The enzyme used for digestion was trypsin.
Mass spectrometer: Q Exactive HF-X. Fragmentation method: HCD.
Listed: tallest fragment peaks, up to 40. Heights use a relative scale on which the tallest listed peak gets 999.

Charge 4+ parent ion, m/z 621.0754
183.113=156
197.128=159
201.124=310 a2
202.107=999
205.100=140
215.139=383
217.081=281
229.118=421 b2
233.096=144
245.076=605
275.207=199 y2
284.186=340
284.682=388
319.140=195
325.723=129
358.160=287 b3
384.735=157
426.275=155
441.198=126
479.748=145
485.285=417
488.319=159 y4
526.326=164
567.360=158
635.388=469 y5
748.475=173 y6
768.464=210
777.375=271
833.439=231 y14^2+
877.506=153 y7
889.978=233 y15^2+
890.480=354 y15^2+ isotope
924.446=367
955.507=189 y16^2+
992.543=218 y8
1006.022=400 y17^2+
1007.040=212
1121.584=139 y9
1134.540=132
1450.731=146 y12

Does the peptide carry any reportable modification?
The answer is no.

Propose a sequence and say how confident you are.
IDEITMLSKSELEDEIFNVKK (99%)

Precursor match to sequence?
Error +0.2 ppm vs. calculated m/z 621.0753.

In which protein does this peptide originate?
Large ribosomal subunit protein uL29c (rpl29, D1J744), residues 6 to 26.

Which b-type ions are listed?
b2 and b3.

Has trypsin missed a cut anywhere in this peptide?
Missed sites: 2, after K9 and K20.